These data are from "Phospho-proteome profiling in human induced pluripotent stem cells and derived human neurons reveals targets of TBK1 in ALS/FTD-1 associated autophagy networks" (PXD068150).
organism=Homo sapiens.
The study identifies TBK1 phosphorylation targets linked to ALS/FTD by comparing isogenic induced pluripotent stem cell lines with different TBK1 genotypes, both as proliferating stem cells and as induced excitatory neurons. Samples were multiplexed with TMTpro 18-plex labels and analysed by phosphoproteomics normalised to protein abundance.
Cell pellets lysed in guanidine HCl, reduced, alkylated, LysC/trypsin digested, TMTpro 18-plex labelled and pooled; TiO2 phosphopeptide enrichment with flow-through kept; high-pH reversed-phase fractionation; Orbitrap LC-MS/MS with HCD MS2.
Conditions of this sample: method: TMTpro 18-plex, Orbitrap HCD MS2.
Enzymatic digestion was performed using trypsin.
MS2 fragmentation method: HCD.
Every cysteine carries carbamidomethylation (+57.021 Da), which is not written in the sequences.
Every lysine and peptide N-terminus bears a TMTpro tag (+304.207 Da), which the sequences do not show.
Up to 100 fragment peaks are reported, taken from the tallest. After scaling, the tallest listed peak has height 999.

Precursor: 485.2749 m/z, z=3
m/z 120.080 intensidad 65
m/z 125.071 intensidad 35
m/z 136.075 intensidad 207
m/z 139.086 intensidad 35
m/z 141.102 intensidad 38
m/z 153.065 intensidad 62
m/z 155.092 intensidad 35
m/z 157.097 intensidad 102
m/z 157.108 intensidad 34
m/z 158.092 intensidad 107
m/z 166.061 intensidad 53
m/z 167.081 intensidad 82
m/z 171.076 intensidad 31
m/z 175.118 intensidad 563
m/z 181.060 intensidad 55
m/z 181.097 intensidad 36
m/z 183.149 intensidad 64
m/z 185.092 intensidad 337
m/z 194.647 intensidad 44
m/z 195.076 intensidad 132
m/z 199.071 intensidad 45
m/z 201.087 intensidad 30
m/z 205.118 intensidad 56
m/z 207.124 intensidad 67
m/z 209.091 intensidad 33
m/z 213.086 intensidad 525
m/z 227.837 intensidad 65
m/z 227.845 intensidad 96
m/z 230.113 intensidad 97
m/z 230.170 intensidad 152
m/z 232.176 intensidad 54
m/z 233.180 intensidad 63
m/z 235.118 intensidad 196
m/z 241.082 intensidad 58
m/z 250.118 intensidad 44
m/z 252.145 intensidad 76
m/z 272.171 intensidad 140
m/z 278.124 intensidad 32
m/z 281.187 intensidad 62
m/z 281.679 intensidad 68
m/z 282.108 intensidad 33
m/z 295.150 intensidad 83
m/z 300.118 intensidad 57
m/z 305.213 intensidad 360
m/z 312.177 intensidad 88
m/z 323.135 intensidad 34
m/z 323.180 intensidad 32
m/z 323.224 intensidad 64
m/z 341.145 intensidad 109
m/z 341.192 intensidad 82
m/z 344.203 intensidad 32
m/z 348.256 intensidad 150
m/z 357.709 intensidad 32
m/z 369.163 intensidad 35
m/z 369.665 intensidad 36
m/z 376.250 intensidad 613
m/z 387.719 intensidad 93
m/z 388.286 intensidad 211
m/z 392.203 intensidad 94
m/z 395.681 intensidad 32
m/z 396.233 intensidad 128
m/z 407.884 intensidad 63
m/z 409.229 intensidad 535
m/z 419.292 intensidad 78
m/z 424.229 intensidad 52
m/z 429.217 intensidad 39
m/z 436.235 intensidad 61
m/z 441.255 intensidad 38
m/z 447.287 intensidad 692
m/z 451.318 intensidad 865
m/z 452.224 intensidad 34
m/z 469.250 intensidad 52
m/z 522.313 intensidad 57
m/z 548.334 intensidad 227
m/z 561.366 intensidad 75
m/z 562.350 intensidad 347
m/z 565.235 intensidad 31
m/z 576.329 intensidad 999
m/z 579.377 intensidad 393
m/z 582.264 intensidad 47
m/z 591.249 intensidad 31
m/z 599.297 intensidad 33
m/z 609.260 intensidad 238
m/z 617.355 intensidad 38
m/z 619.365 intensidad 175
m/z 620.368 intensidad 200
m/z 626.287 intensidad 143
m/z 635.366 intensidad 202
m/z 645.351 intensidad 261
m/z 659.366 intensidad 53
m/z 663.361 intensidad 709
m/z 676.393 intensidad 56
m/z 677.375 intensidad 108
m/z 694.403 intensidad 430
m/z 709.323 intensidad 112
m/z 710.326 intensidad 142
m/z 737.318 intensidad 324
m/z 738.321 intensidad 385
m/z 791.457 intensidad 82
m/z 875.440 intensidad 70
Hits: {"AAESPDQK": "confident, 99%"}
Chemical formula: C50[13C]14H106N12[15N]4O21
Intensity explained: 55%
Taxon: Homo sapiens
Neutral mass: 1452.803 Da
Fragment ions: int SP-CO 157.097, int SP-H2O 167.081, int SP 185.092, int AE 201.087, int PD 213.086, y2-NH3++ 281.679, int SPD-H2O 282.108, int SPD 300.118, whole tag 305.213, int PDQ 341.145, a1 348.256, b1 376.250, y4-NH3++ 387.719, y4++ 396.233, a2 419.292, b2 447.287, y1 451.318, a3 548.334, y2-H2O 561.366, y2-NH3 562.350, b3 576.329, y2 579.377, a4 635.366, b4-H2O 645.351, b4 663.361, y3-H2O 676.393, y3-NH3 677.375, y3 694.403, y4 791.457, b6 875.440